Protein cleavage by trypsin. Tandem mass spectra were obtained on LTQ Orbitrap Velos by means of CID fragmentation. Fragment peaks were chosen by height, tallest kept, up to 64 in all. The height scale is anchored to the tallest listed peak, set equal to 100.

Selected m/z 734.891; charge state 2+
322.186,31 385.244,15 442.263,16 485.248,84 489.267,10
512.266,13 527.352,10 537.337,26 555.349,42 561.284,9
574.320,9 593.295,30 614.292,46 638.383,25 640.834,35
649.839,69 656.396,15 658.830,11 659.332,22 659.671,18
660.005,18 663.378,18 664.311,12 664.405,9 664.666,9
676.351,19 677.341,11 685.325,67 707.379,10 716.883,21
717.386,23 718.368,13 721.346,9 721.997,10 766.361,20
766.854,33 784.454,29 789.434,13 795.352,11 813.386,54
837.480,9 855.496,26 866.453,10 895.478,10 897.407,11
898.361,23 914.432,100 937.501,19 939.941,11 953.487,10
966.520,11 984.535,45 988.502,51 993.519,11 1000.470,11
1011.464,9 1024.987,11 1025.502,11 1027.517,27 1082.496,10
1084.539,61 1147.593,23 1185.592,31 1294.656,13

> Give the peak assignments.
y7 (914.432) | y3 (485.248) | y11²⁺ (649.839) | y5 (685.325) | y9 (1084.539) | y6 (813.386) | y4 (614.292) | b10 (984.535) | b6 (555.349) | y11-H2O²⁺ (640.834) | y10 (1185.592) | y2 (322.186) | y10²⁺ (593.295) | b8 (784.454) | y8 (1027.517) | b9 (855.496) | b6-H2O (537.337) | b7-H2O (638.383) | b11 (1147.593) | y12-H2O²⁺ (676.351) | b5 (442.263) | b4 (385.244) | b7 (656.396) | b12 (1294.656) | b10-H2O (966.520) | y7-NH3 (897.407) | a6 (527.352) | b9-H2O (837.480)

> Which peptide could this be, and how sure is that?
VALTGLTQAEYFR (confident)

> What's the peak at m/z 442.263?
The peak at m/z 442.263 comes from b5, that is, the first 5 residues (VALTG), charge 1+.

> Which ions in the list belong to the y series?
y2, y3, y4, y5, y6, y7, y8, y9, y10 and y11.

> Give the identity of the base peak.
The signal at m/z 914.432 corresponds to y7, namely the last 7 residues (TQAEYFR), charge 1+.

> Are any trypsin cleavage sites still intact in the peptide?
No missed cleavages.